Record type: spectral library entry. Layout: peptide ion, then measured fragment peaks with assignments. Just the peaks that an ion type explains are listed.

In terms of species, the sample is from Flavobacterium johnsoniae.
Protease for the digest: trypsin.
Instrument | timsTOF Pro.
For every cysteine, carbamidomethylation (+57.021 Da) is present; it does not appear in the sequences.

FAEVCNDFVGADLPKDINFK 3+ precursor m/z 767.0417
219.113 11 b2
294.182 6 y2
348.156 30 b3
377.144 9 NDF internal
431.246 10 y7^2
651.329 6 y17^3
658.863 14 y12^2
659.367 17 y12^2 isotope
861.487 23 y7
974.576 5 y8
1003.482 7 b18^2
1217.657 18 y11
1463.783 19 y13
1834.876 17 y16-18
1852.891 80 y16
1951.960 100 y17
2062.978 20 y18-18
2152.040 16 y19
Probability correct: 99%

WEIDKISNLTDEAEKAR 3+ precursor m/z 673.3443
316.130 51 b2
664.852 35 y12-18^2
703.375 96 y6
768.385 45 b6-17
785.425 99 b6
795.412 100 y14^2
818.409 81 y7
916.464 64 y16^2
919.445 95 y8
1032.529 35 y9
1233.611 29 y11
Probability correct: 99%

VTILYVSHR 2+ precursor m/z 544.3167
296.194 5 b3-18
314.209 11 b3
382.181 5 y3-17
399.210 8 y3
427.292 3 b4
444.260 10 y7^2
486.277 4 y8-17^2
498.277 17 y4
535.307 9 prec-18^2
644.312 2 y5-17
661.341 100 y5
774.429 61 y6
870.476 7 y7-17
887.514 14 y7
895.512 2 b8-18
988.565 16 y8
Probability correct: 99%

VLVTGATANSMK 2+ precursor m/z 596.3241
230.115 4 TGA internal
413.276 10 b4
479.226 21 y4
533.239 4 y5-17
633.298 5 y6-18
651.317 3 y6
704.332 5 y7-18
722.352 9 y7
779.366 43 y8
880.416 100 y9
979.488 21 y10
Probability correct: 99%